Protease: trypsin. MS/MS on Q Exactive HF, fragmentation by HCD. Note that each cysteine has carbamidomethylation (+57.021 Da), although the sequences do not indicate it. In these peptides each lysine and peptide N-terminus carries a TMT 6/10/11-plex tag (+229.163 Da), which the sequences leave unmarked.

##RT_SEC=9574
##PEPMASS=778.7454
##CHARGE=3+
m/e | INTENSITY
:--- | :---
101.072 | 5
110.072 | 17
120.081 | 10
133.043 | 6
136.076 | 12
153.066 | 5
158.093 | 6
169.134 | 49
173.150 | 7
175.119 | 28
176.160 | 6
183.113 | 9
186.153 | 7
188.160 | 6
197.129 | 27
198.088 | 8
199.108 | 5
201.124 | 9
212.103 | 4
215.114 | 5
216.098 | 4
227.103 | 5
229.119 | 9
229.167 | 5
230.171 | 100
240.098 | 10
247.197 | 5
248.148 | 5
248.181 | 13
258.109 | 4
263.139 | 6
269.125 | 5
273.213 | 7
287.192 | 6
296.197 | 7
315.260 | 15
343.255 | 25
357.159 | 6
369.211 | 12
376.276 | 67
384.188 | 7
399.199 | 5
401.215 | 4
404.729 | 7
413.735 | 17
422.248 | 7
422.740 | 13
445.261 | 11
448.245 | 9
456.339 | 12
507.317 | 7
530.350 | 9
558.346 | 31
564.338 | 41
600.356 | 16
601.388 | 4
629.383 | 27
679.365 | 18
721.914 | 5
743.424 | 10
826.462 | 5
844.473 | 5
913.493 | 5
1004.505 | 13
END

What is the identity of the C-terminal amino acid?
Lysine, symbol K.

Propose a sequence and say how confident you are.
* GTGLANTCPVVEQVDGMK - 0.99

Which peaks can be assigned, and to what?
imm. Q = 101.072, imm. C(cam) = 133.043, whole tag = 230.171, b1 = 287.192, int. PVV = 296.197, int. CPV = 357.159, y1 = 376.276, b3 = 445.261, y2 = 507.317, a4 = 530.350, b4 = 558.346, y3 = 564.338, a5 = 601.388, b5 = 629.383, y4 = 679.365, b6 = 743.424, b7-H2O = 826.462, b7 = 844.473, b8 = 1004.505

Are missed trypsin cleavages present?
None were missed.